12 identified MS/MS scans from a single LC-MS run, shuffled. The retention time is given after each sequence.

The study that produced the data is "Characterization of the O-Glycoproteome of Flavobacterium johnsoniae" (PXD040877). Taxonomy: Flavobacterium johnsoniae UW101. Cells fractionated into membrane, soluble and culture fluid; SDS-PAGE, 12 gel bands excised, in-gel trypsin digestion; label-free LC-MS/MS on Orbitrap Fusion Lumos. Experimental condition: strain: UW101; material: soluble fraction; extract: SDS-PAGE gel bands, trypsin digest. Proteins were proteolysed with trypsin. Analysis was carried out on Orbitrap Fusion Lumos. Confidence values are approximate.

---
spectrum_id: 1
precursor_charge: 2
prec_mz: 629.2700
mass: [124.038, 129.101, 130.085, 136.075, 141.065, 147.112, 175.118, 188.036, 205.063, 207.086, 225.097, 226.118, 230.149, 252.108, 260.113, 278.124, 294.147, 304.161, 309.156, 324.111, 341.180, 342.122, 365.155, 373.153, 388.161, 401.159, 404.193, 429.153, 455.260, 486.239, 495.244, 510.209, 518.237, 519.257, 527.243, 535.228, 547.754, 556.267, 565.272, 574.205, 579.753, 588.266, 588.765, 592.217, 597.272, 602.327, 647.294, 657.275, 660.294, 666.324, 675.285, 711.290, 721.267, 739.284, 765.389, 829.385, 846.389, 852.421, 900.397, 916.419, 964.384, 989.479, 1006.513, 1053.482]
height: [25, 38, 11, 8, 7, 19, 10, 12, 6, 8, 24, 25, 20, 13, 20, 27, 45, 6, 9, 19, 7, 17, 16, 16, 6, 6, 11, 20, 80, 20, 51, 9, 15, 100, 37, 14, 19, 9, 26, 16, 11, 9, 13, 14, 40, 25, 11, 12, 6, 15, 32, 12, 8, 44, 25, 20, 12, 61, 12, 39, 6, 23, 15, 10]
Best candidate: GM[+15.9949]HSYFPQM[+15.9949]K
Estimated confidence: 99%
Runners-up: none
Peaks accounted for:
- y1-H2O, 129.101
- y1-NH3, 130.085
- imm Y, 136.075
- b2-CH4SO, 141.065
- y1, 147.112
- b2, 205.063
- y2-CH4SO, 230.149
- b3-CH4SO, 278.124
- y2, 294.147
- b3-H2O, 324.111
- b3, 342.122
- b4-CH4SO, 365.155
- internal PQM[+15.9949], 373.153
- internal HSY, 388.161
- a4, 401.159
- y3-H2O, 404.193
- b4, 429.153
- y4-CH4SO, 455.260
- y8-CH4SO^2, 495.244
- y8-H2O^2, 518.237
- y4, 519.257
- y8^2, 527.243
- internal HSYF, 535.228
- b5-H2O, 574.205
- b5, 592.217
- prec-CH4SO^2, 597.272
- y5-CH4SO, 602.327
- y5, 666.324
- b6-CH4SO, 675.285
- a6, 711.290
- b6-H2O, 721.267
- b6, 739.284
- y6-CH4SO, 765.389
- y6, 829.385
- y7-CH4SO, 852.421
- b8-CH4SO, 900.397
- y7, 916.419
- y8-CH4SO, 989.479
- y8, 1053.482
Eluted at 21.7 min

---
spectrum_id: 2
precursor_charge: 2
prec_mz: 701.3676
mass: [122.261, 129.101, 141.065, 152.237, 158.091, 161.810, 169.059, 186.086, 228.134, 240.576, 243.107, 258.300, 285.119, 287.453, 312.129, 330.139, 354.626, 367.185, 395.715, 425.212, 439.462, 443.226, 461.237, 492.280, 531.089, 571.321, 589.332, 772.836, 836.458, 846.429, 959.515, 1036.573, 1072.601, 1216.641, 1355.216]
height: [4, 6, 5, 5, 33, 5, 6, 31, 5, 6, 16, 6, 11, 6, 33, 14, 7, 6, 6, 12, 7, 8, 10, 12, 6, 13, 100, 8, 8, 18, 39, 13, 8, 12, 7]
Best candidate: NAGSIIEQPPTFK
Estimated confidence: 99%
Runners-up: none
Peaks accounted for:
- y1-H2O, 129.101
- a2, 158.091
- b2-NH3, 169.059
- b2, 186.086
- b3, 243.107
- b4-H2O, 312.129
- b4, 330.139
- b5-H2O, 425.212
- b5, 443.226
- y4, 492.280
- y5-H2O, 571.321
- y5, 589.332
- y7, 846.429
- y8, 959.515
- y9, 1072.601
- y11, 1216.641
Eluted at 32.1 min

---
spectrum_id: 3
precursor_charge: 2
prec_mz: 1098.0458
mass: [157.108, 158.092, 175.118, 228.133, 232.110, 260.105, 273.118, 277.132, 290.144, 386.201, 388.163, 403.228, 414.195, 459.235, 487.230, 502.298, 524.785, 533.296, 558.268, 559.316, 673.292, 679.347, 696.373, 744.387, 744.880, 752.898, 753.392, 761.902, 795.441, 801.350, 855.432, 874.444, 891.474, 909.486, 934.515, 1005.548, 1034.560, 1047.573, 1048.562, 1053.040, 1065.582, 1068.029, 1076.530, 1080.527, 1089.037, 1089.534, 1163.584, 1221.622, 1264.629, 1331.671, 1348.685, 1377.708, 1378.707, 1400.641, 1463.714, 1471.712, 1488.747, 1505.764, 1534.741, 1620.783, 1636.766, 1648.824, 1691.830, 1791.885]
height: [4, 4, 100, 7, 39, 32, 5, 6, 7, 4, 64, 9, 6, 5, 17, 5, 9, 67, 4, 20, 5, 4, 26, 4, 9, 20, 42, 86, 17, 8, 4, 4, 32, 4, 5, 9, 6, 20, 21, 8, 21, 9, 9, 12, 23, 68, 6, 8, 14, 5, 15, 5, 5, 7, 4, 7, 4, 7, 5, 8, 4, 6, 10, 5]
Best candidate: C[+57.0215]VQVADQLTDNRVHGVLDR
Estimated confidence: 99%
Runners-up: none
Peaks accounted for:
- y1-H2O, 157.108
- y1-NH3, 158.092
- y1, 175.118
- internal VQ, 228.133
- a2, 232.110
- b2, 260.105
- y2-NH3, 273.118
- y2, 290.144
- y3-NH3, 386.201
- b3, 388.163
- y3, 403.228
- internal QVAD, 414.195
- a4, 459.235
- b4, 487.230
- y4, 502.298
- y9-NH3^2, 524.785
- y9^2, 533.296
- b5, 558.268
- y5, 559.316
- b6, 673.292
- y6-NH3, 679.347
- y6, 696.373
- y13-H2O^2, 752.898
- y13-NH3^2, 753.392
- y13^2, 761.902
- y7, 795.441
- b7, 801.350
- y8-NH3, 934.515
- y9-H2O, 1047.573
- y9-NH3, 1048.562
- y9, 1065.582
- prec-H2O^2, 1089.037
- prec-NH3^2, 1089.534
- y10-NH3, 1163.584
- y11-NH3, 1264.629
- y12-NH3, 1377.708
- y12-NH3 13C, 1378.707
- b12, 1400.641
- y13-NH3, 1505.764
- b14, 1636.766
- y15-NH3, 1691.830
Eluted at 29.3 min

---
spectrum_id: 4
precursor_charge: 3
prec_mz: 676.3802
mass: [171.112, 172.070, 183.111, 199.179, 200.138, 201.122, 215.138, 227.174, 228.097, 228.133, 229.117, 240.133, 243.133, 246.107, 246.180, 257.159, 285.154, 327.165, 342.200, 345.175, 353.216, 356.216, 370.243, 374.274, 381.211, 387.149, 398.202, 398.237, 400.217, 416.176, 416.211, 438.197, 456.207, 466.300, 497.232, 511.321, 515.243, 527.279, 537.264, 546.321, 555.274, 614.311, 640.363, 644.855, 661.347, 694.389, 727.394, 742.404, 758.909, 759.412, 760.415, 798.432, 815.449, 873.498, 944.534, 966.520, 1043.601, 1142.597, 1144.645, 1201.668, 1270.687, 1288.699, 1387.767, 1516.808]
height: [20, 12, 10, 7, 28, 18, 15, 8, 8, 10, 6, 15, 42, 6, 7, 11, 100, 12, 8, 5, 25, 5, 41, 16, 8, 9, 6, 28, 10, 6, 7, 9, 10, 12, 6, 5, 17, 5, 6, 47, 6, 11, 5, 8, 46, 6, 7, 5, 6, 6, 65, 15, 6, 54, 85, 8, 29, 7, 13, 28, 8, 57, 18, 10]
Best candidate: IGNIIEVSGTVAIVDGDKVK
Estimated confidence: 99%
Runners-up: none
Peaks accounted for:
- b2, 171.112
- internal GN, 172.070
- internal TV-H2O, 183.111
- internal II-CO, 199.179
- internal NI-CO, 200.138
- internal TV, 201.122
- internal IE-CO, 215.138
- internal II, 227.174
- internal SGT-H2O, 228.097
- internal NI, 228.133
- internal EV, 229.117
- internal IE, 243.133
- internal SGT, 246.107
- y2, 246.180
- a3, 257.159
- b3, 285.154
- internal IEV, 342.200
- internal VSGT, 345.175
- internal IIE, 356.216
- a4, 370.243
- y3, 374.274
- b4-NH3, 381.211
- internal VDGD, 387.149
- b4, 398.237
- internal GDKV, 400.217
- internal DGDK, 416.176
- b5, 511.321
- y5, 546.321
- b6, 640.363
- y13^2, 644.855
- y6, 661.347
- y14^2, 694.389
- y7-H2O, 742.404
- y15^2, 758.909
- y15^2 13C, 759.412
- y7, 760.415
- y16^2, 815.449
- y8, 873.498
- y9, 944.534
- b10-H2O, 966.520
- y10, 1043.601
- y11, 1144.645
- y12, 1201.668
- y13-H2O, 1270.687
- y13, 1288.699
- y14, 1387.767
- y15, 1516.808
Eluted at 36.4 min

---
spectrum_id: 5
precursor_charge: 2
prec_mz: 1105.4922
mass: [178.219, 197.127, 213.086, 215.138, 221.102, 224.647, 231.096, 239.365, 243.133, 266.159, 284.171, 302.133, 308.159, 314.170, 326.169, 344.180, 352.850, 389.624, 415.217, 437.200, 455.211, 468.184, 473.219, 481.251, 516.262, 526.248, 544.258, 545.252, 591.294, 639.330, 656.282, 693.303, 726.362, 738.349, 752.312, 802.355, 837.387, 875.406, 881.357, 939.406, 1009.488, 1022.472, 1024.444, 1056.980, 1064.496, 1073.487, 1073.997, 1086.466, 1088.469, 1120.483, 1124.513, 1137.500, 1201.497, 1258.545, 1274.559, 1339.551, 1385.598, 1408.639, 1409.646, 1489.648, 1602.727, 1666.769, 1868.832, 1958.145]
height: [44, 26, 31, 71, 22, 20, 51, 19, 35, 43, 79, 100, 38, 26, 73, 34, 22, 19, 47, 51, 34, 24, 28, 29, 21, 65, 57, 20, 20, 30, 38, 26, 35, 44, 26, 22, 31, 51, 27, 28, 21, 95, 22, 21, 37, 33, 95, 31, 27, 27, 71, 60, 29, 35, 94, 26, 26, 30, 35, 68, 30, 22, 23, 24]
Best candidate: ELTEALSQHDFHEQNM[+15.9949]HK
Estimated confidence: 99%
Runners-up: none
Peaks accounted for:
- a2, 215.138
- b2, 243.133
- y2-H2O, 266.159
- y2, 284.171
- internal TEA, 302.133
- internal EAL, 314.170
- b3-H2O, 326.169
- b3, 344.180
- internal LTEA, 415.217
- b4-H2O, 455.211
- internal SQHD, 468.184
- b4, 473.219
- y4-CH4SO, 481.251
- a5, 516.262
- b5-H2O, 526.248
- b5, 544.258
- y4, 545.252
- b6-H2O, 639.330
- y5-NH3, 656.282
- b7-H2O, 726.362
- y6-CH4SO, 738.349
- y6, 802.355
- y7-CH4SO, 875.406
- y7, 939.406
- b9, 1009.488
- y8-CH4SO, 1022.472
- y8, 1086.466
- b10, 1124.513
- y9-CH4SO, 1137.500
- y9, 1201.497
- y10-CH4SO, 1274.559
- b12, 1408.639
- b12 13C, 1409.646
- y12-CH4SO, 1489.648
- y13-CH4SO, 1602.727
Eluted at 24.8 min

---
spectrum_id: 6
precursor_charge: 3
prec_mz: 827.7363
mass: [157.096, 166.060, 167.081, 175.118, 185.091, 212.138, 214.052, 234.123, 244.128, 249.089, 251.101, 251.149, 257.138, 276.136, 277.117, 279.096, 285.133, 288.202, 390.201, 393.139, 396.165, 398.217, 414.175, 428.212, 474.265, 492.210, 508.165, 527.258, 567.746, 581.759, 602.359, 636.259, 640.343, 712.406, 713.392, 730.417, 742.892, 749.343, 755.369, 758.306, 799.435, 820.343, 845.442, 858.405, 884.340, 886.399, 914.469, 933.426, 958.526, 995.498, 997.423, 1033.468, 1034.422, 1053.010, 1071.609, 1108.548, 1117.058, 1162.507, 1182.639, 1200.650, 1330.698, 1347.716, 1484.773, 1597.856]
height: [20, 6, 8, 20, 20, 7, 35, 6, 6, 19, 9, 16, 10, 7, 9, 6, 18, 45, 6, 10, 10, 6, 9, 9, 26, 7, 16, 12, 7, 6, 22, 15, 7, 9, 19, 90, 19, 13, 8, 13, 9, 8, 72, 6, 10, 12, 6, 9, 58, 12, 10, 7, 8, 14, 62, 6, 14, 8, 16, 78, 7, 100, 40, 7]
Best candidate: TM[+15.9949]KDYNDIHFELIDQKGEIR
Estimated confidence: 99%
Runners-up: none
Peaks accounted for:
- y1, 175.118
- b2-CH4SO, 185.091
- internal KD, 244.128
- b2, 249.089
- internal DY-CO, 251.101
- internal IH, 251.149
- internal HF-CO, 257.138
- internal M[+15.9949]K, 276.136
- internal FE, 277.117
- internal DY, 279.096
- internal HF, 285.133
- y2, 288.202
- internal FEL, 390.201
- internal DYN, 393.139
- internal HFE-H2O, 396.165
- internal IHF, 398.217
- internal HFE, 414.175
- b4-CH4SO, 428.212
- y4, 474.265
- b4, 492.210
- internal DYND, 508.165
- internal IHFE, 527.258
- b9^2, 567.746
- y5, 602.359
- y6-H2O, 712.406
- y6-NH3, 713.392
- y6, 730.417
- y12^2, 742.892
- y13^2, 799.435
- b7-CH4SO, 820.343
- y7, 845.442
- b7, 884.340
- b8-CH4SO, 933.426
- y8, 958.526
- y16^2, 995.498
- b8, 997.423
- y17^2, 1053.010
- y9, 1071.609
- y18-NH3^2, 1108.548
- y18^2, 1117.058
- y10-H2O, 1182.639
- y10, 1200.650
- y11-NH3, 1330.698
- y11, 1347.716
- y12, 1484.773
- y13, 1597.856
Eluted at 29.9 min

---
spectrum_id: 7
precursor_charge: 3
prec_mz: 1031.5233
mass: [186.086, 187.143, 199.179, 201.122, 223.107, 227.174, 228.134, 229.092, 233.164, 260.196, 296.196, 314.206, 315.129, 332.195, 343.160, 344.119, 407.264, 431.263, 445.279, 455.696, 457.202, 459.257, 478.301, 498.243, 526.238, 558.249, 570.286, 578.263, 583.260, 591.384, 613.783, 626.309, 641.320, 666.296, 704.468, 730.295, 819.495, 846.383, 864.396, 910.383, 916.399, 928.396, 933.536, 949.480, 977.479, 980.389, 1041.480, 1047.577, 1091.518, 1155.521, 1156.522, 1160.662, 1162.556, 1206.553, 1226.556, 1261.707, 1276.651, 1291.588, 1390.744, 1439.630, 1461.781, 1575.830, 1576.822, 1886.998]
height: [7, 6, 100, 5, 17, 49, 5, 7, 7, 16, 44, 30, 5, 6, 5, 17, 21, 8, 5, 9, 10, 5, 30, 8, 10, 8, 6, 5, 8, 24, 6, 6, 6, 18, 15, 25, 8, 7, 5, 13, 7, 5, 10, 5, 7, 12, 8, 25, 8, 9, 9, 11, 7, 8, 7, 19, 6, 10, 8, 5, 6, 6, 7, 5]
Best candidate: LISYPGFSHGM[+15.9949]PTINAETINNDILAFIK
Estimated confidence: 99%
Runners-up: none
Peaks accounted for:
- internal NA, 186.086
- a2, 199.179
- internal IS, 201.122
- b2, 227.174
- internal IN, 228.134
- internal NN, 229.092
- y2, 260.196
- y5^2, 296.196
- b3, 314.206
- internal NAE, 315.129
- internal LAF, 332.195
- internal NDI, 343.160
- internal NND, 344.119
- y3, 407.264
- internal ILAF, 445.279
- internal INND, 457.202
- b4-H2O, 459.257
- y4, 478.301
- internal PGFSH, 526.238
- internal PGFSHG, 583.260
- y5, 591.384
- internal PTINAE, 626.309
- y6, 704.468
- y7, 819.495
- y8, 933.536
- y9, 1047.577
- y10, 1160.662
- b11, 1206.553
- y11, 1261.707
- y12, 1390.744
- y13, 1461.781
- y14, 1575.830
- y14 13C, 1576.822
- y17, 1886.998
Eluted at 45.6 min

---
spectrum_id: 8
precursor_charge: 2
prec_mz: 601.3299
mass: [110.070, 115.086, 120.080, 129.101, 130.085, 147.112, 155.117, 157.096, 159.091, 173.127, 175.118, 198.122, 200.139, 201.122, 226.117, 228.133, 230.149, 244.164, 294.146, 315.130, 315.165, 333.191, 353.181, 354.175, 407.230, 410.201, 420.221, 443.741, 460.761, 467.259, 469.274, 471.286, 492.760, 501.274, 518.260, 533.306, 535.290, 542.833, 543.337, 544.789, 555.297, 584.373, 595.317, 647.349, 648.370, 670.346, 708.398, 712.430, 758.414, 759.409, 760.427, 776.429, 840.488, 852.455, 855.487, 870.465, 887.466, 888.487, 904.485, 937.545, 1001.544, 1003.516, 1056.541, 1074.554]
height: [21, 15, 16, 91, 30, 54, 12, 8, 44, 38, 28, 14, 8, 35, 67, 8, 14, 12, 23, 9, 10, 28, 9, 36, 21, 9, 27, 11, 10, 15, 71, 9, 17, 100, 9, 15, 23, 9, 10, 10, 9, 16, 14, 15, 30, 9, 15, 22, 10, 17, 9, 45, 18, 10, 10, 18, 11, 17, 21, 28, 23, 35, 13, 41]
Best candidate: LSPQQIQLM[+15.9949]K
Estimated confidence: 99%
Runners-up: none
Peaks accounted for:
- y1-H2O, 129.101
- y1-NH3, 130.085
- y1, 147.112
- a2, 173.127
- b2, 201.122
- y2-CH4SO, 230.149
- y2, 294.146
- internal PQQ, 354.175
- y3, 407.230
- internal PQQI, 467.259
- y8-CH4SO^2, 469.274
- y4-CH4SO, 471.286
- y8-NH3^2, 492.760
- y8^2, 501.274
- y4-NH3, 518.260
- y4, 535.290
- y9^2, 544.789
- y5-CH4SO, 584.373
- internal PQQIQ, 595.317
- y5, 648.370
- internal PQQIQL, 708.398
- y6-CH4SO, 712.430
- y6-NH3, 759.409
- y6, 776.429
- y7-CH4SO, 840.488
- y7-NH3, 887.466
- y7, 904.485
- y8-CH4SO, 937.545
- y8, 1001.544
Apparently also in the isolation window: KADQLNLSWK/2 at m/z 601.83, with b2 200.139, b3 315.165, y2 333.191, y3 420.221, y4 533.306, y5 647.349, b6 670.346, y6 760.427, b8 870.465, y7 888.487, y8 1003.516, b9 1056.541, y9 1074.554
Eluted at 27.8 min

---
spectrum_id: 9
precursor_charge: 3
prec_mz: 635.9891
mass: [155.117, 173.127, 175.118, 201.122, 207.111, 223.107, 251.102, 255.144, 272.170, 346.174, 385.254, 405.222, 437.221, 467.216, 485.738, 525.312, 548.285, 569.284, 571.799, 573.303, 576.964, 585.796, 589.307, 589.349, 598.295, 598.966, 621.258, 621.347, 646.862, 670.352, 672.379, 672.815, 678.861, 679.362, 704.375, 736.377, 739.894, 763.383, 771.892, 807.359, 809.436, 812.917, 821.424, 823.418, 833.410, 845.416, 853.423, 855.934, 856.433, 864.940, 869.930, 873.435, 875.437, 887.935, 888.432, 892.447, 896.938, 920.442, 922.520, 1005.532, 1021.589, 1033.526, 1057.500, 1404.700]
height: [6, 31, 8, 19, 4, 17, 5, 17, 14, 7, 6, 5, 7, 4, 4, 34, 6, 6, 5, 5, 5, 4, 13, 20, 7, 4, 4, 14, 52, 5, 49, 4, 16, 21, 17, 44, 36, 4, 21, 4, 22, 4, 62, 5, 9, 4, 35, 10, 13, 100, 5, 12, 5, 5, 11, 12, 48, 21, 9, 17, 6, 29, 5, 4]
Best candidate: LSYADDRVIHFGM[+15.9949]IPR
Estimated confidence: 99%
Runners-up: none
Peaks accounted for:
- a2, 173.127
- y1, 175.118
- b2, 201.122
- y2-NH3, 255.144
- y2, 272.170
- b3-H2O, 346.174
- y3, 385.254
- y7-CH4SO^2, 405.222
- y7^2, 437.221
- y5-CH4SO, 525.312
- y14^3, 569.284
- b10^2, 585.796
- y5, 589.307
- y10-CH4SO^2, 589.349
- y15^3, 598.295
- y10^2, 621.347
- y11-CH4SO^2, 646.862
- y11-NH3^2, 670.352
- y6-CH4SO, 672.379
- y11^2, 678.861
- y11^2 13C, 679.362
- y6, 736.377
- y13-CH4SO^2, 739.894
- y13-NH3^2, 763.383
- y13^2, 771.892
- y7-CH4SO, 809.436
- y14-CH4SO^2, 821.424
- y14^2, 853.423
- y15-CH4SO^2, 864.940
- y7, 873.435
- y15-H2O^2, 887.935
- y15-NH3^2, 888.432
- a8, 892.447
- y15^2, 896.938
- b8, 920.442
- y8-CH4SO, 922.520
- a9, 1005.532
- y9-CH4SO, 1021.589
- b9, 1033.526
Eluted at 31.5 min

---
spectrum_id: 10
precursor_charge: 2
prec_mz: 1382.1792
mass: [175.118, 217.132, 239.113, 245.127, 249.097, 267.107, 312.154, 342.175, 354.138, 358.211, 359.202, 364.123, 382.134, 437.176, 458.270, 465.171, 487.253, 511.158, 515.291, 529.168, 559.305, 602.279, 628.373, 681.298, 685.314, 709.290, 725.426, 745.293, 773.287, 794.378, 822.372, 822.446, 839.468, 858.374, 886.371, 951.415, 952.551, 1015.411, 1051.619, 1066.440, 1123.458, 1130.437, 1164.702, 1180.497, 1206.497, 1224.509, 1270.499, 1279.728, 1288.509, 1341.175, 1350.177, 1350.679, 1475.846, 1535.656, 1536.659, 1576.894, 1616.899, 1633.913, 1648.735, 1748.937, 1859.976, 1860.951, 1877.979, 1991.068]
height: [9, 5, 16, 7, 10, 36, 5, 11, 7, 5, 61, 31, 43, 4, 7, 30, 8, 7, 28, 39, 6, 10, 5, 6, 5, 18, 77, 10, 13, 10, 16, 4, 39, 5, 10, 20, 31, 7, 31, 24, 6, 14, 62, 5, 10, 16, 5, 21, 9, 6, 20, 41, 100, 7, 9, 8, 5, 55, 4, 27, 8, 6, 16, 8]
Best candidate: HEDM[+15.9949]PFLEDGTPVDIVLNPLGVPSR
Estimated confidence: 99%
Runners-up: none
Peaks accounted for:
- y1, 175.118
- internal PF-CO, 217.132
- a2, 239.113
- internal PF, 245.127
- b2-H2O, 249.097
- b2, 267.107
- internal PVD, 312.154
- y3-NH3, 342.175
- a3, 354.138
- internal PFL, 358.211
- y3, 359.202
- b3-H2O, 364.123
- b3, 382.134
- y4, 458.270
- b4-CH4SO, 465.171
- internal PFLE, 487.253
- b4-H2O, 511.158
- y5, 515.291
- b4, 529.168
- internal PFLED, 602.279
- y6, 628.373
- b6-CH4SO, 709.290
- y7, 725.426
- a6, 745.293
- b6, 773.287
- b7-CH4SO, 822.372
- y8-NH3, 822.446
- y8, 839.468
- a7, 858.374
- b7, 886.371
- b8-CH4SO, 951.415
- y9, 952.551
- b8, 1015.411
- y10, 1051.619
- b9-CH4SO, 1066.440
- b10-CH4SO, 1123.458
- b9, 1130.437
- y11, 1164.702
- b11-CH4SO, 1224.509
- b11-H2O, 1270.499
- y12, 1279.728
- b11, 1288.509
- prec-CH4SO^2, 1350.177
- prec-CH4SO^2 13C, 1350.679
- y14, 1475.846
- b14-CH4SO, 1535.656
- b14-CH4SO 13C, 1536.659
- y15, 1576.894
- y16-NH3, 1616.899
- y16, 1633.913
- b15-CH4SO, 1648.735
- y17, 1748.937
- y18-H2O, 1859.976
- y18-NH3, 1860.951
- y18, 1877.979
- y19, 1991.068
Eluted at 45.3 min

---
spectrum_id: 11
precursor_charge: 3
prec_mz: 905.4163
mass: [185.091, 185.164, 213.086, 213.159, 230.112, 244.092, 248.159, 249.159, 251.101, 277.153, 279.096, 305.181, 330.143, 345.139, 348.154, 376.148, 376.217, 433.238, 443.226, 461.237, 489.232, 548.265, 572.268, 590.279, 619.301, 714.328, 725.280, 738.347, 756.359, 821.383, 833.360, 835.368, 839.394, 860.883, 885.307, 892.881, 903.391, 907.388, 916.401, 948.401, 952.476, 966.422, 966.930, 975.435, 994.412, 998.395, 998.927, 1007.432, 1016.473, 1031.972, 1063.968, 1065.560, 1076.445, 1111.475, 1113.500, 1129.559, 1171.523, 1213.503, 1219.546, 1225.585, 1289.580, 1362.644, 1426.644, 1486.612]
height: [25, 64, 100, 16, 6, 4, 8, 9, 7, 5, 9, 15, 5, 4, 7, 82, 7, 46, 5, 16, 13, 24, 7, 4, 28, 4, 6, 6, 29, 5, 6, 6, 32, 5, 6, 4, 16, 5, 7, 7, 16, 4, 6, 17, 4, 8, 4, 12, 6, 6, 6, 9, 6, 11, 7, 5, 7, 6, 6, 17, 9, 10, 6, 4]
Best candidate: IVPDYLTQDNEHC[+57.0215]LIM[+15.9949]HADGAGTK
Estimated confidence: 99%
Runners-up: none
Peaks accounted for:
- a2, 185.164
- b2, 213.159
- internal AGT, 230.112
- internal ADG, 244.092
- y2, 248.159
- y3, 305.181
- internal TQD, 345.139
- internal PDY, 376.148
- y4, 376.217
- y5, 433.238
- internal PDYL, 489.232
- y6, 548.265
- internal PDYLT, 590.279
- y7, 619.301
- y8-H2O, 738.347
- y8, 756.359
- y15^2, 835.368
- y9-CH4SO, 839.394
- y16-CH4SO^2, 860.883
- y16^2, 892.881
- y9, 903.391
- y17-NH3^2, 948.401
- y10-CH4SO, 952.476
- y18-CH4SO^2, 975.435
- y18-NH3^2, 998.927
- y18^2, 1007.432
- y10, 1016.473
- y19-CH4SO^2, 1031.972
- y19^2, 1063.968
- y11-CH4SO, 1065.560
- y11, 1129.559
- y12-CH4SO, 1225.585
- y12, 1289.580
- y13-CH4SO, 1362.644
- y13, 1426.644
Eluted at 30.5 min

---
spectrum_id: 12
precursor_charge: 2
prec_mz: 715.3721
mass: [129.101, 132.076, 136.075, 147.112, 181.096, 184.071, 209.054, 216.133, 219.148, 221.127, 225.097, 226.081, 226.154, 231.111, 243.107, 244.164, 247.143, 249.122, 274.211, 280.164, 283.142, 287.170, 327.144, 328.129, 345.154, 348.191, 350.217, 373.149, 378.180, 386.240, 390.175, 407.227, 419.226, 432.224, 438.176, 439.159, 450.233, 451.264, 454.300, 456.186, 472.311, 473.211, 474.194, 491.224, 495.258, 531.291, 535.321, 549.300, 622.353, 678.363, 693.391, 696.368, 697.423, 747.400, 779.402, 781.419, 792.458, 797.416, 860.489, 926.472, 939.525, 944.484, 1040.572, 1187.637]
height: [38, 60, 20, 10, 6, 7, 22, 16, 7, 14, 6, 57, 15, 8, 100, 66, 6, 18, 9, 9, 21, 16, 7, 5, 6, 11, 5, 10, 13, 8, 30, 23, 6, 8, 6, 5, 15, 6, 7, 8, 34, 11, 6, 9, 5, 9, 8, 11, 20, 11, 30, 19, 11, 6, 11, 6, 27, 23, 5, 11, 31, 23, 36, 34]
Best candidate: NQFTFVASKYPK
Estimated confidence: 99%
Runners-up: none
Peaks accounted for:
- y1-H2O, 129.101
- imm Y, 136.075
- y1, 147.112
- internal SK, 216.133
- internal FV-CO, 219.148
- internal FT-CO, 221.127
- b2-H2O, 225.097
- b2-NH3, 226.081
- y2-H2O, 226.154
- internal FT-H2O, 231.111
- b2, 243.107
- y2, 244.164
- internal FV, 247.143
- internal FT, 249.122
- internal ASK, 287.170
- internal TFV, 348.191
- b3-NH3, 373.149
- internal VASK, 386.240
- b3, 390.175
- y3, 407.227
- internal TFVA, 419.226
- internal ASKY, 450.233
- b4-H2O, 473.211
- b4-NH3, 474.194
- b4, 491.224
- internal FTFV, 495.258
- y4, 535.321
- y5, 622.353
- y6, 693.391
- y7, 792.458
- y8, 939.525
- y9, 1040.572
- y10, 1187.637
Eluted at 27.8 min